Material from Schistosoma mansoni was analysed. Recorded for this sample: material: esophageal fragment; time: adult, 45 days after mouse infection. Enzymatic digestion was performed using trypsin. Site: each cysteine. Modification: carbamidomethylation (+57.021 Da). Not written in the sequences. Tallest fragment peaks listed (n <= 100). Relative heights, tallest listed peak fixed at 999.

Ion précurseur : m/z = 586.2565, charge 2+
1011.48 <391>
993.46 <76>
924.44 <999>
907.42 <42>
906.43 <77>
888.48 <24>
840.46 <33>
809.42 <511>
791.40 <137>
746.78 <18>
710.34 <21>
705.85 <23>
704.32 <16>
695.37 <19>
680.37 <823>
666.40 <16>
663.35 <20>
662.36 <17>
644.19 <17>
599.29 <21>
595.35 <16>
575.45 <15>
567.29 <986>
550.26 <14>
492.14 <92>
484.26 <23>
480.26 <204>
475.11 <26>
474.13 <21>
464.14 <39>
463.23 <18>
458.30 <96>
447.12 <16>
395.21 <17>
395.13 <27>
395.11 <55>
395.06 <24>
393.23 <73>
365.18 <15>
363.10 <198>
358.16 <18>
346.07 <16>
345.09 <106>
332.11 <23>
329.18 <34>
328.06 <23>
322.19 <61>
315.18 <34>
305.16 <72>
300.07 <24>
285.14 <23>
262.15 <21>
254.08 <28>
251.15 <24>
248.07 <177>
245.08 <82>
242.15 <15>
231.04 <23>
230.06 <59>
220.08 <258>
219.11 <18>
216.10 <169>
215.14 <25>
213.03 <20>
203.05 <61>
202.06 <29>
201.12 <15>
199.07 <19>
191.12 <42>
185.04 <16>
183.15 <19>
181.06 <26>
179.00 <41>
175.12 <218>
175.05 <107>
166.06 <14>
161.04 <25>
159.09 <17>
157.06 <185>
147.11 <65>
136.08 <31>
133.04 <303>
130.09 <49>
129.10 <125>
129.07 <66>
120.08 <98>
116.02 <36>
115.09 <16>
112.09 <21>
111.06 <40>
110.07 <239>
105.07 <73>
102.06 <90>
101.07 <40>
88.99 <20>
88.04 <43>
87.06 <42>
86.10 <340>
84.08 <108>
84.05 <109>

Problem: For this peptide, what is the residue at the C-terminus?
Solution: R, arginine.

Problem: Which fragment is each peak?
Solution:
- y1+ +R, 175.12
- y2+ +F, 322.19
- y3+ +A, 393.23
- y4+ +S, 480.26
- y5+ +S, 567.29
- y6+ +L, 680.37
- y7+ +E, 809.42
- y8+ +D, 924.44
- y9+ +S, 1011.48
- b2+ +CS, 248.07
- b3+ +D, 363.10
- b4+ +E, 492.14
- y2-NH3+, 305.16
- y4-NH3+, 463.23
- y5-NH3+, 550.26
- y6-H2O+, 662.36
- y6-NH3+, 663.35
- y7-H2O+, 791.40
- y8-H2O+, 906.43
- y8-NH3+, 907.42
- y9-H2O+, 993.46
- b2-H2O+, 230.06
- b3-H2O+, 345.09
- b4-H2O+, 474.13
- a1+, 133.04
- a2+, 220.08
- a4+, 464.14
- AF-CO internal, 191.12
- LS internal, 201.12
- AF internal, 219.11
- DE internal, 245.08
- SDE internal, 332.11
- DEL internal, 358.16
- E-H2O immonium, 84.05
- L/I immonium, 86.10
- D immonium, 88.04
- E immonium, 102.06
- R-NH3 immonium, 112.09
- F immonium, 120.08

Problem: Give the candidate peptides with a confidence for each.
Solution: CSDELSSAFR
P(correct): 0.99

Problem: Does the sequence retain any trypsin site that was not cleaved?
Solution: No missed sites.

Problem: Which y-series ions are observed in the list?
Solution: y1, y2, y3, y4, y5, y6, y7, y8 and y9.